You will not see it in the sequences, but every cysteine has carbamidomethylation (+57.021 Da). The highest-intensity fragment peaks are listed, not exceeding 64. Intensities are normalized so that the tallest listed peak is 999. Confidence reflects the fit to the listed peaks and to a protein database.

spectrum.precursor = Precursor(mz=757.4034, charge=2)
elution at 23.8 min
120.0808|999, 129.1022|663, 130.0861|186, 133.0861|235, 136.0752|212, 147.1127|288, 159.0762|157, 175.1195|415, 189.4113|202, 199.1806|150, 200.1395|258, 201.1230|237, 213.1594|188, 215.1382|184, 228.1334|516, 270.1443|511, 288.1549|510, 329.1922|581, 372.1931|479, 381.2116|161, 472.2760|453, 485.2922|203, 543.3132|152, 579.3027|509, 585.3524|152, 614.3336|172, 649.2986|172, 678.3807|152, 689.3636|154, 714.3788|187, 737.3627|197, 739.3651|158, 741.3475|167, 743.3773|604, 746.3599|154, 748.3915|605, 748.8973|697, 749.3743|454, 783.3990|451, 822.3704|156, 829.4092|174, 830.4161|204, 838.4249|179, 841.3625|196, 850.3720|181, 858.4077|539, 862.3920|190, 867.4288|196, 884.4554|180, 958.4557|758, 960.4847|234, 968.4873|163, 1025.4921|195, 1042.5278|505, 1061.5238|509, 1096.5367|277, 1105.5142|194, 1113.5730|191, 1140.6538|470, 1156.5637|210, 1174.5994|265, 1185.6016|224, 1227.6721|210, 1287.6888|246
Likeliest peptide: SSLLAALDEERPGR, probability 99%
Monoisotopic mass: 1512.7896 Da
Explained intensity: 35%
Backbone bonds with an ion: 10 of 13
Residues the ladder does not order: S1-L3, P12-G13
Fragment ions:
748.90: parent-NH3++
748.39: parent-H2O++
743.38: y6
329.19: y3
858.41: y7
270.14: b3-H2O
288.15: b3
1042.53: y9
472.28: b5
175.12: y1
1096.54: y10-NH3
1185.60: b11
485.29: y4
1025.49: y9-NH3
1113.57: y10
614.33: y5
543.31: b6

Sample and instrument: The biological source of the sample is Homo sapiens. The sample: run type: fraction series; strain: HEK293; material: cells; fraction: 07. The proteins were cleaved with trypsin. Ions fragmented via HCD.